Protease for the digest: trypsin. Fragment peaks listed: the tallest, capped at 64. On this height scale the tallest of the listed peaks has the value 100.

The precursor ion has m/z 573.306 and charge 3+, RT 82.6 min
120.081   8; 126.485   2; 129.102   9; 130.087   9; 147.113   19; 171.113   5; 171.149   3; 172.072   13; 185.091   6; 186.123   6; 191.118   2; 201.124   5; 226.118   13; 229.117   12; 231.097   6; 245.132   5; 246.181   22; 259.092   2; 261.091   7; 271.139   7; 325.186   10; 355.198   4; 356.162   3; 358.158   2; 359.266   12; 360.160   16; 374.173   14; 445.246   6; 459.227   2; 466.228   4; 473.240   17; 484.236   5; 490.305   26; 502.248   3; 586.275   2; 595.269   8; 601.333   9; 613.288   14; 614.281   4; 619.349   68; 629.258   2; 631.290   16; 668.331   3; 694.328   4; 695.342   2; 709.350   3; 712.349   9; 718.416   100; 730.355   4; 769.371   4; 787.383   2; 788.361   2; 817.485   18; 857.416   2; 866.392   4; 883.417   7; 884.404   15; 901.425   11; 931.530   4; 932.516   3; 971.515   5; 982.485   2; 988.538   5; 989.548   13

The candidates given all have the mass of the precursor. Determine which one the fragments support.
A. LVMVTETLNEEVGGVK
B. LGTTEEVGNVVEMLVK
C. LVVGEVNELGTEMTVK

B
Ion matches (b and y): 2 for A, 15 for B and 2 for C.

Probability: 99%
Ions assigned: 718.416 [y6], 619.349 [y5], 490.305 [y4], 246.181 [y2], 147.113 [y1], 817.485 [y7], 473.240 [int VEML], 360.160 [int VEM], 631.290 [b6], 884.404 [b9-NH3], 613.288 [b6-H2O], 374.173 [int EML], 172.072 [int GN], 359.266 [y3], 229.117 [int EV], 901.425 [b9], 712.349 [b7-H2O], 601.333 [y5-H2O], 130.087 [y1-NH3], 129.102 [y1-H2O], 261.091 [int EM], 883.417 [b9-H2O], 271.139 [int VGN], 231.097 [int TE], 484.236 [b5-H2O], 171.113 [b2], 201.124 [int EV-CO], 971.515 [y9-NH3], 988.538 [y9], 245.132 [int ML], 769.371 [b8-H2O], 931.530 [y8], 355.198 [b4-H2O], 730.355 [b7], 502.248 [b5], 356.162 [int EML-H2O], 982.485 [b10-H2O], 259.092 [int EE], 787.383 [b8], 358.158 [int EEV], 459.227 [int VVEM]